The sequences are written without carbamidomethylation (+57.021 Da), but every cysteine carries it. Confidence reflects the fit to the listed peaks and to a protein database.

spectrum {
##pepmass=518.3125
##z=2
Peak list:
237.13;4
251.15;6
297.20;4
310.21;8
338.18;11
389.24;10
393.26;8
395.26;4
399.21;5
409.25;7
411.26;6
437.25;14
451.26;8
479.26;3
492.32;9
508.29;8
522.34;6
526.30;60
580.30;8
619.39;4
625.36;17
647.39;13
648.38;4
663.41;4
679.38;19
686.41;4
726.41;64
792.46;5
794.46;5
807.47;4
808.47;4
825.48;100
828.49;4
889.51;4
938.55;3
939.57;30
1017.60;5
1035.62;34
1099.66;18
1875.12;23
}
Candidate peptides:
- PLVTVHLEK (99%)
Modified residues: none
Molecular formula: C48H82N12O13
Calculated monoisotopic mass: 1034.6124 Da
Precursor error: -1.9 ppm
Bonds covered: 6 of 8
From protein: Leucine-rich PPR motif-containing protein, mitochondrial (Lrpprc, Q6PB66)
Taxon: Mus musculus
Fragment annotation: 825.48 [y7], 726.41 [y6], 526.30 [y4], 1035.62 [prec], 625.36 [y5], 437.25 [VTVH internal], 647.39 [b6], 338.18 [TVH internal], 389.24 [y3], 492.32 [b5-H2O], 451.26 [TVHL internal], 310.21 [b3], 508.29 [y4-H2O], 251.15 [HL internal], 411.26 [b4], 889.51 [b8], 619.39 [a6], 807.47 [y7-H2O], 479.26 [VHLE internal]

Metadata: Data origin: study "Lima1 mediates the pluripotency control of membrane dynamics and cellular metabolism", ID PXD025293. Sample: Mus musculus. Sample details: treatment: proximity-dependent biotinylation of Lima1 interactors; extract: anti-biotin antibody enrichment of biotinylated peptides. Enzyme used for proteolysis: trypsin. Spectra were acquired on timsTOF Pro. Note that fragments of known charge are reported as if singly charged.